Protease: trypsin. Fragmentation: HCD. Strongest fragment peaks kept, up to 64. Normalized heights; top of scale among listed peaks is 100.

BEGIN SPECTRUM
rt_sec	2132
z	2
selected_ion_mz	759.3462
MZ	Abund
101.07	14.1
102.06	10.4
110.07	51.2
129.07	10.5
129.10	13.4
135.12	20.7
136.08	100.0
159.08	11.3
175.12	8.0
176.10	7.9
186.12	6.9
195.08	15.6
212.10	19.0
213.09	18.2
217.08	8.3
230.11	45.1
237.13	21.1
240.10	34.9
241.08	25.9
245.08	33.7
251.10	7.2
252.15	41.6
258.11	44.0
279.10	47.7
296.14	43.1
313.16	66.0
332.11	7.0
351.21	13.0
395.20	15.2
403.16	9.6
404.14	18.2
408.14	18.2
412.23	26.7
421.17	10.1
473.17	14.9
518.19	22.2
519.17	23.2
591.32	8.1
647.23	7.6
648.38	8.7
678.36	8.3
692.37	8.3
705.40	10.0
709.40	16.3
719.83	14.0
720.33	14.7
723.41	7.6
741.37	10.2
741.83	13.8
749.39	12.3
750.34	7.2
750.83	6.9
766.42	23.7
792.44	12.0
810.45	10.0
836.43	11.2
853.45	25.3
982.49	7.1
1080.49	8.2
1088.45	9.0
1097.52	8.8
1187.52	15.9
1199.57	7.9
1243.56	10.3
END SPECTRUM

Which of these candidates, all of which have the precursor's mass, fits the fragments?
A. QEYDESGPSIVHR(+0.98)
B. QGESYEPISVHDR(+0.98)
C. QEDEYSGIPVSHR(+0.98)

A, sequence QEYDESGPSIVHR(+0.98). Series b and y, matched ions: 10 for A, 1 for B and 6 for C.

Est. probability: 90%
Interpreted peaks: a1 at 101.07, imm E at 102.06, imm H at 110.07, imm Y at 136.08, y1-17 at 159.08, y1 at 176.10, ES internal at 217.08, a2 at 230.11, VH internal at 237.13, b2-18 at 240.10, b2-17 at 241.08, DE internal at 245.08, YD-28 internal at 251.10, b2 at 258.11, YD internal at 279.10, y2-17 at 296.14, y2 at 313.16, DES internal at 332.11, y3-17 at 395.20, b3-18 at 403.16, b3-17 at 404.14, EYD internal at 408.14, y3 at 412.23, b3 at 421.17, b4-18 at 518.19, b4-17 at 519.17, b5-18 at 647.23, y6-17 at 692.37, y6 at 709.40, y7-17 at 749.39, p-18(2+) at 750.34, p-17(2+) at 750.83, y7 at 766.42, y8-17 at 836.43, y8 at 853.45, y9 at 982.49, y10-17 at 1080.49, b10-18 at 1088.45, y10 at 1097.52, b11-18 at 1187.52, y11-17 at 1243.56